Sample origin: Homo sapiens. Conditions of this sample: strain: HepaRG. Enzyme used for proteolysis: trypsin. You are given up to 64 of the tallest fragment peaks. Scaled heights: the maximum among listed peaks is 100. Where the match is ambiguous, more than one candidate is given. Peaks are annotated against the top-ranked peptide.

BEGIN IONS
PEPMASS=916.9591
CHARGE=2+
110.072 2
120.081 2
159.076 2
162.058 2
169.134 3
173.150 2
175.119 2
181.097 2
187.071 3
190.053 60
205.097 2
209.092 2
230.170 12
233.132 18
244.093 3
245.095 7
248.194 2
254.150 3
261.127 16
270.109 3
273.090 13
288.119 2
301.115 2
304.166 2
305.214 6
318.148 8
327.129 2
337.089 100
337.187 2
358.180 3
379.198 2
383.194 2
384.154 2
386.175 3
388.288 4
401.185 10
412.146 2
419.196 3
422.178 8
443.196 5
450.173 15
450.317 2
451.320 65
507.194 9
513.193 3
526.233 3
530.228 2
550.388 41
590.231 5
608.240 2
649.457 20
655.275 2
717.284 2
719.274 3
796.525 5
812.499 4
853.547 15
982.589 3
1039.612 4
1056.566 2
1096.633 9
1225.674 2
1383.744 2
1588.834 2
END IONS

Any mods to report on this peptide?
Modified: yes (acetylation on the N-terminus, oxidation on M1, oxidation on M2 and a TMTpro tag on K14).

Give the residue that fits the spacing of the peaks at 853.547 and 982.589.
The gap amounts to 129.042; the matching residue is glutamate (E) at residue mass 129.043.

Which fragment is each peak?
y1 +K(+304.21) = 451.320 | y2 +V = 550.388 | y3 +V = 649.457 | y4 +F = 796.525 | y5 +G = 853.547 | y6 +E = 982.589 | y7 +G = 1039.612 | y8 +G = 1096.633 | y9 +E = 1225.674 | y11 +GT = 1383.744 | b1 +(+42.01)-M(+15.99) = 190.053 | b2 +M(+15.99) = 337.089 | b3 +L = 450.173 | b4 +G = 507.194 | b5 +T = 608.240 | b2-CH4SO = 273.090 | b3-CH4SO = 386.175 | b4-CH4SO = 443.196 | b5-H2O = 590.231 | b6-H2O = 719.274 | a1 = 162.058 | a3 = 422.178 | int GT = 159.076 | int EG = 187.071 | int GF = 205.097 | int M(+15.99)L-CO = 233.132 | int EGG = 244.093 | int M(+15.99)L = 261.127 | int GTE-H2O = 270.109 | int GTE = 288.119 | int GGEG = 301.115 | int GFV = 304.166 | int M(+15.99)LG = 318.148 | int M(+15.99)LGT = 419.196 | imm. F = 120.081 | intact tag = 305.214

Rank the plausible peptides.
(+42.01)-M(+15.99)M(+15.99)LGTEGGEGFVVK(+304.21) (confident, 99%)

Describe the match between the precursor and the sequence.
Calculated m/z: 916.9583; error: +0.9 ppm.

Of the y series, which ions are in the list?
y1, y2, y3, y4, y5, y6, y7, y8, y9 and y11.

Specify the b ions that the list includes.
b1, b2, b3, b4 and b5.

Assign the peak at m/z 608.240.
The signal at m/z 608.240 is annotated b5: the first 5 residues (MMLGT), charge 1+.